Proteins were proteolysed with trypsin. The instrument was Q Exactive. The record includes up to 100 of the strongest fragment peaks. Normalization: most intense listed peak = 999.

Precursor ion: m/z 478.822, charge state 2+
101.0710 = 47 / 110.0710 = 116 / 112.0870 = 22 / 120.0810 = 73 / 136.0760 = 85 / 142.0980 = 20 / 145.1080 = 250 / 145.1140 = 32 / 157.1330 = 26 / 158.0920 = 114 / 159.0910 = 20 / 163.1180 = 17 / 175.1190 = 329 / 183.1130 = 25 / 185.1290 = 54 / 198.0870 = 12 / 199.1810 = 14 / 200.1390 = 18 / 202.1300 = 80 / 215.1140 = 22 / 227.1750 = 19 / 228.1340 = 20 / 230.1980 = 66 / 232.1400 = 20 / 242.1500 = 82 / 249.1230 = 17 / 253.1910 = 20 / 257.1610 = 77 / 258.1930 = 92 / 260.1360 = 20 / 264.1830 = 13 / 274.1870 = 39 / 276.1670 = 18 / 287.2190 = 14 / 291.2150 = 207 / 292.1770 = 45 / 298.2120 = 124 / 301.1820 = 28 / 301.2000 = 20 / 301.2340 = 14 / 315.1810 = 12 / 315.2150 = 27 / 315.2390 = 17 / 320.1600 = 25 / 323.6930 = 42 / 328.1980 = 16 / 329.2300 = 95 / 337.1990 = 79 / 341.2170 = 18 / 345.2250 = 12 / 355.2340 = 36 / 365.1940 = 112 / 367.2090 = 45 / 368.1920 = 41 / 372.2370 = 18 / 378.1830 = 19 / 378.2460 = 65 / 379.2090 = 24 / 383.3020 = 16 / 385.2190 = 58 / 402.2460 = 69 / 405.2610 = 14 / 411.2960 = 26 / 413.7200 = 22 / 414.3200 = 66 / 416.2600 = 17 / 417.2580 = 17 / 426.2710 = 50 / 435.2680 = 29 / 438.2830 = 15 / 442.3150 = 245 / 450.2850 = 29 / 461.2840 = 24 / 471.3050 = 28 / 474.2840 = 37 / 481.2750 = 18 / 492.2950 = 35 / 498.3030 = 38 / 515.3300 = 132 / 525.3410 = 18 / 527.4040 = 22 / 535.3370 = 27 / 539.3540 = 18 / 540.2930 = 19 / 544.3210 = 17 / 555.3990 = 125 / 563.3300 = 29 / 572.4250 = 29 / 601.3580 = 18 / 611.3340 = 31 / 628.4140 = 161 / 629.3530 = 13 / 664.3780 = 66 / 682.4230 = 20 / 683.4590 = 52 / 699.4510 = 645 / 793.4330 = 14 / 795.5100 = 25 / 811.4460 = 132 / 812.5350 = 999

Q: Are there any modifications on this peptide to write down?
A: Yes, this peptide has an iTRAQ 4-plex tag on the N-terminus.

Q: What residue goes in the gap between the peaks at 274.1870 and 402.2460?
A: A difference of 128.0590 is observed; it matches glutamine (Q), residue mass 128.0586.

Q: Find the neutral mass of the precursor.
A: 955.629 Da; that is (m/z − 1.00728) times 2.

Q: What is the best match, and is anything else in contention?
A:
1. (+144.10)-LALLQVR, probability 99%

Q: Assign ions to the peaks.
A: imm(Q) = 101.0710, imm(R-NH3) = 112.0870, intact tag = 145.1080, y(1)-NH3 = 158.0920, y(1) = 175.1190, a(1) = 230.1980, y(2)-NH3 = 257.1610, b(1) = 258.1930, y(2) = 274.1870, int. ALL = 298.2120, a(2) = 301.2340, b(2) = 329.2300, int. LQV = 341.2170, int. LLQ = 355.2340, y(3)-NH3 = 385.2190, y(3) = 402.2460, a(3) = 414.3200, int. ALLQ = 426.2710, b(3) = 442.3150, y(4)-NH3 = 498.3030, y(4) = 515.3300, a(4) = 527.4040, b(4) = 555.3990, y(5) = 628.4140, y(6)-NH3 = 682.4230, b(5) = 683.4590, y(6) = 699.4510